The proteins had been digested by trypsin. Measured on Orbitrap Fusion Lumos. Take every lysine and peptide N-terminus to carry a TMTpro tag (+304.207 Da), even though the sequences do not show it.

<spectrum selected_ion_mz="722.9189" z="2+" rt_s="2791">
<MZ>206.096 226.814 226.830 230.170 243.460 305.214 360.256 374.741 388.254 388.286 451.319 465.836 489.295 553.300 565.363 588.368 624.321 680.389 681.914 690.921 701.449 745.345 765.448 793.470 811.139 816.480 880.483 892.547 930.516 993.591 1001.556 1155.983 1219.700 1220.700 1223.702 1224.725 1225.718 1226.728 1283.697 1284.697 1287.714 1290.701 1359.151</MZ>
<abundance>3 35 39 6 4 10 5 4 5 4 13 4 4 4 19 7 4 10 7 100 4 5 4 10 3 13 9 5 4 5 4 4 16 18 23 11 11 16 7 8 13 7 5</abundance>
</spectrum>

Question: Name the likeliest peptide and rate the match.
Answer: M(+15.99)TVIDNK, confident, 99%

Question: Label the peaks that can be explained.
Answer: 451.319 -> y1 +K, 565.363 -> y2 +N, 680.389 -> y3 +D, 793.470 -> y4 +I, 892.547 -> y5 +V, 993.591 -> y6 +T, 553.300 -> b2 +M(+15.99)T, 765.448 -> b4 +VI, 880.483 -> b5 +D, 588.368 -> b3-CH4SO, 701.449 -> b4-CH4SO, 816.480 -> b5-CH4SO, 930.516 -> b6-CH4SO, 690.921 -> parent-CH4SO^2, 305.214 -> whole tag

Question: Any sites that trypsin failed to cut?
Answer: Zero missed sites.

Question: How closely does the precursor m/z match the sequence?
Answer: The error is -1.4 ppm relative to the theoretical m/z of 722.9199.

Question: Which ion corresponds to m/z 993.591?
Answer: For m/z 993.591, the assignment is y6: the last 6 residues (TVIDNK), charge 1+.